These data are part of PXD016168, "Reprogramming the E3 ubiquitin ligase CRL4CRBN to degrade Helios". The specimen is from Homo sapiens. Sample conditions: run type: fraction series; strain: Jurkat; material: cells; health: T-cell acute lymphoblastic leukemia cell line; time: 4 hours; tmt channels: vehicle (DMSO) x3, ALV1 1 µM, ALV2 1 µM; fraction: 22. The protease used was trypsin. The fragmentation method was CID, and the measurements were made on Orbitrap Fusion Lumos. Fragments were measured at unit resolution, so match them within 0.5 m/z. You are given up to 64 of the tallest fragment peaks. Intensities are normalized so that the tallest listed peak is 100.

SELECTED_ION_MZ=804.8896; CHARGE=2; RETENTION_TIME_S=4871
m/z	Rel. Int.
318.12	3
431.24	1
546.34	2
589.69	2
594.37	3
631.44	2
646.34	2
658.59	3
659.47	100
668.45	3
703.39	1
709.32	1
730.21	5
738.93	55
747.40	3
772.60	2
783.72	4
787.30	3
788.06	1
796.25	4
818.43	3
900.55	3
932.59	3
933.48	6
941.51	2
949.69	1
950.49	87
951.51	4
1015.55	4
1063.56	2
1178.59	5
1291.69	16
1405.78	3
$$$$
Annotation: y3 = 318.12; y4 = 431.24; b3 = 546.34; y5 = 594.37; a4 = 631.44; b4 = 659.47; y6 = 709.32; b7 = 900.55; y9-H2O = 932.59; y9-NH3 = 933.48; y9 = 950.49; y9 13C = 951.51; b8 = 1015.55; y10 = 1063.56; b9 = 1178.59; b10 = 1291.69; b11 = 1405.78
Call: [+229.1629]-DSNIPGSDYINAN, probability 0.99
PTMs: a TMT 6/10/11-plex tag on the N-terminus; Theoretical neutral mass: 1607.7630 Da; Explained intensity: 72%; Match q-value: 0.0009; Protein: Tyrosine-protein phosphatase non-receptor type 6 (PTPN6, P29350); Taxon: Homo sapiens; Termini: one end was not made by the enzyme; Order taken from the database: D1-N3, P5-S7, A12-N13